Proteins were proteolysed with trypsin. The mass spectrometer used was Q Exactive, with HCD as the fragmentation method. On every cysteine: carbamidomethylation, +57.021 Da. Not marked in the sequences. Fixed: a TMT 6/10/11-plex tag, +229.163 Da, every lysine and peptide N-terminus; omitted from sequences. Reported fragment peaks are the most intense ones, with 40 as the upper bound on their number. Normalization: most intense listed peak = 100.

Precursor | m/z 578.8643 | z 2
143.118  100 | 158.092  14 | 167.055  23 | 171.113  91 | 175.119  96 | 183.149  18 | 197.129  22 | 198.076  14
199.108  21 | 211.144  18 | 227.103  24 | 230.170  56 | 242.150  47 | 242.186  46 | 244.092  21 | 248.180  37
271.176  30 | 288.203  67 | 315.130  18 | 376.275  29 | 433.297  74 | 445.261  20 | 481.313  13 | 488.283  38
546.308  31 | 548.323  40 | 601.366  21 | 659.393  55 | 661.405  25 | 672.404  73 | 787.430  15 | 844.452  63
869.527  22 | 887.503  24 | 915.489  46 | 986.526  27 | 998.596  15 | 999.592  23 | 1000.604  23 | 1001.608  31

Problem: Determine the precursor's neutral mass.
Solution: 1155.714 Da. Working: subtract the proton mass 1.00728 from the m/z, then multiply by 2.

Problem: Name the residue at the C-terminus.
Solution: That is arginine (R).

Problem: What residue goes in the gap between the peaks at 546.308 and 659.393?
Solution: The separation is 113.085, consistent with leucine or isoleucine (L/I) at residue mass 113.084.

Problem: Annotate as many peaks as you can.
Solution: 175.119 y1 | 288.203 y2 | 445.261 b2 | 546.308 b3 | 659.393 b4 | 869.527 b6 | 158.092 y1-17 | 271.176 y2-17 | 481.313 y4-17 | 230.170 cleaved tag

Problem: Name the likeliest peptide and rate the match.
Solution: SQTLPIIR (99%)